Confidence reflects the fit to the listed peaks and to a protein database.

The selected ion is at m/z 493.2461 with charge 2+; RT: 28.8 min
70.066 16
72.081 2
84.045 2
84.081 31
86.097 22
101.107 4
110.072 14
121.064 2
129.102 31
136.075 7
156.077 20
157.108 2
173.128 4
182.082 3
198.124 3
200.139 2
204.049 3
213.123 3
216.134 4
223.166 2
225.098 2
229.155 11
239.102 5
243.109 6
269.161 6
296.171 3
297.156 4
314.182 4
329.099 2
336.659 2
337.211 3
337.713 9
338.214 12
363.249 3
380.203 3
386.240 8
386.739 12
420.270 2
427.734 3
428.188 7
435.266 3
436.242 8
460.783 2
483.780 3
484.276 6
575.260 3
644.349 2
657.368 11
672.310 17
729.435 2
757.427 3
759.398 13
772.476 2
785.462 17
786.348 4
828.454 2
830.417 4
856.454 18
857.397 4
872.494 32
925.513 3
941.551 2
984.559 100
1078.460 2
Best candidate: KANPFGGASH - secure, 99%
Formula: C43H64N14O13
Calculated monoisotopic mass: 984.4777 Da
Precursor mass error: -0.1 ppm
From protein: Small ribosomal subunit protein uS12 (RPS23, P62266)
Protein's organism: Homo sapiens
Neutral mass: 984.478 Da
Peaks accounted for:
156.077 y1
243.109 y2
428.188 y5
575.260 y6
672.310 y7
336.659 y7(2+)
786.348 y8
857.397 y9
200.139 b2
314.182 b3
830.417 b9
225.098 y2-H2O
296.171 b3-H2O
297.156 b3-NH3
101.107 a1
70.066 imm(P)
84.081 imm(K-NH3)
110.072 imm(H)

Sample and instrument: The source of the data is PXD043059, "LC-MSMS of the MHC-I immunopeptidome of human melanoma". Taxonomy: Homo sapiens. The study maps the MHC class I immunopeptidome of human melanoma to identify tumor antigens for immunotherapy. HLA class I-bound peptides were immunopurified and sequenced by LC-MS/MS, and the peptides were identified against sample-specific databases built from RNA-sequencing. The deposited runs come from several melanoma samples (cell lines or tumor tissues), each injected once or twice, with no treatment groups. Experimental condition: extract: MHC class I immunoprecipitated peptides. No digest: the peptides were measured without adding a protease. MS/MS acquired on orbitrap.